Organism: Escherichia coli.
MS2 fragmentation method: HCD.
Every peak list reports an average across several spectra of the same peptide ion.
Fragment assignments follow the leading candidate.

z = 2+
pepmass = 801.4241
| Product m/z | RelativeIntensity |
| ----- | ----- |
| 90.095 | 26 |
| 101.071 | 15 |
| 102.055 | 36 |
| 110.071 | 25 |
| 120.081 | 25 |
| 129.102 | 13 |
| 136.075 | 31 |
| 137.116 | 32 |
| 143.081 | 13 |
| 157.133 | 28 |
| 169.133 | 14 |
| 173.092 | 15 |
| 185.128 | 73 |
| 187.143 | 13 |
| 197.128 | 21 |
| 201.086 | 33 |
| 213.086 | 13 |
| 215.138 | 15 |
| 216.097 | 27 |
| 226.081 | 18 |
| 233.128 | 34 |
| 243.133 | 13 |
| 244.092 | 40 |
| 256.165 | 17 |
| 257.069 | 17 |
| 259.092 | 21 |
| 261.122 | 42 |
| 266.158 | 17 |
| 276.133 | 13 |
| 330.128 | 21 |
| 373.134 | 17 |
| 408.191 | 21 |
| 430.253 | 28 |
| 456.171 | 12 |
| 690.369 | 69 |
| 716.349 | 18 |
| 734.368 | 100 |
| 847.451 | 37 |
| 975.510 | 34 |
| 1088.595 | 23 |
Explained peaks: imm(Q) = 101.071, imm(E) = 102.055, imm(Y) = 136.075, a2 = 157.133, b2 = 185.128, b3 = 256.165, int. AEE = 330.128, y6 = 734.368, y7 = 847.451, y8 = 975.510, y9 = 1088.595
Likeliest peptide: LAAEELQLPTSTYR[Label:13C(6)15N(4)] [0.90]
Modified residues: a heavy SILAC label on R14; Molecular formula: C64[13C]6H114N14[15N]4O24; Calculated mass: 1600.8336 Da; Matched intensity: 38%; Backbone bonds with an ion: 6 of 13; Source protein: Formate-dependent phosphoribosylglycinamide formyltransferase (purT, P33221); Position in protein: 120-133; Taxon: Escherichia coli; Order taken from the database: L1-A2, P9-R14